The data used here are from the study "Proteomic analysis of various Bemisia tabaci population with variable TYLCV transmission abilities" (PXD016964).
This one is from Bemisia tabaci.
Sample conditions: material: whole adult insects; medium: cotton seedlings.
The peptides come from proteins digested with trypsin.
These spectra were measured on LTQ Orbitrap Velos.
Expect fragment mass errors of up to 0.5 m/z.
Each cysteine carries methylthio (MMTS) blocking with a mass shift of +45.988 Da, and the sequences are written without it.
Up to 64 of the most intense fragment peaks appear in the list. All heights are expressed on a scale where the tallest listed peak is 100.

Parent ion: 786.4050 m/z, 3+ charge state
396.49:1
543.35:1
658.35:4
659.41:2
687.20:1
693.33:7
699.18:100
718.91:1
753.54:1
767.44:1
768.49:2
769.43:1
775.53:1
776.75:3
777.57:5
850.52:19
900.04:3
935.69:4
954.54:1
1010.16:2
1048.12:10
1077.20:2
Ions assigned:
850.52 y15++
900.04 y16++ +V
935.69 y17++ +A
1048.12 y19++ +PQ
699.18 y19+++
658.35 b6
Possible sequences:
- YVPQAVPPHAWTSTYLNTGVR (confidence 0.90)
Theoretical neutral mass: 2356.1964 Da; Precursor error: -1.4 ppm; Matched intensity: 81%; Cleavages seen: 4 of 20; Taxon: Bemisia tabaci; Precursor neutral mass: 2356.193 Da; Residues the ladder does not order: Y1-V2, P3-Q4, P7-R21